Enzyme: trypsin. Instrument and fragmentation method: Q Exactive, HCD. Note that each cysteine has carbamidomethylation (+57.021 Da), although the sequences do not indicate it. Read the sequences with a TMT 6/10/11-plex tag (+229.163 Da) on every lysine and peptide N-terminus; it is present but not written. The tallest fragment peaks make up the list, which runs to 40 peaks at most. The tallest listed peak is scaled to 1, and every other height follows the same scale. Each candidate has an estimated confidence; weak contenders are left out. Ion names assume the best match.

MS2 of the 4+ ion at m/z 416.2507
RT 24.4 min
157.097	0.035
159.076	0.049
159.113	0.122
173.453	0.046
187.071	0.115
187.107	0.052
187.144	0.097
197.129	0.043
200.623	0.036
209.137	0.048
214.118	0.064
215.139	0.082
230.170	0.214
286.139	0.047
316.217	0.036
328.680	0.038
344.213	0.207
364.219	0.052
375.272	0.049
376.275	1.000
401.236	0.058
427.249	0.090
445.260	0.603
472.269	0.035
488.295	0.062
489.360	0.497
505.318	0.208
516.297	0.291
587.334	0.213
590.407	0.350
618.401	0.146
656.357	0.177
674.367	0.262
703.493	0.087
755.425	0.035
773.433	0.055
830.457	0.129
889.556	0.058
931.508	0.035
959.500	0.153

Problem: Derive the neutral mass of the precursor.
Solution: 1660.974 Da, found by subtracting 1.00728 from the m/z and multiplying the difference by 4.

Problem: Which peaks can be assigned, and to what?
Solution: 376.28 [y1 +K]; 489.36 [y2 +L]; 590.41 [y3 +T]; 703.49 [y4 +I]; 889.56 [y6 +GE]; 344.21 [b1 +N]; 445.26 [b2 +T]; 516.30 [b3 +A]; 587.33 [b4 +A]; 674.37 [b5 +S]; 773.43 [b6 +V]; 830.46 [b7 +G]; 959.50 [b8 +E]; 427.25 [b2-H2O]; 656.36 [b5-H2O]; 755.43 [b6-H2O]; 316.22 [a1]; 931.51 [a8]; 157.10 [int VG]; 159.08 [int AS]; 159.11 [int SV-CO]; 187.07 [int GE]; 187.11 [int SV]; 187.14 [int IT-CO]; 197.13 [int IT-H2O]; 215.14 [int IT]; 286.14 [int VGE]; 230.17 [tag ion]

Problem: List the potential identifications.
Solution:
* NTAASVGEITLK (99%)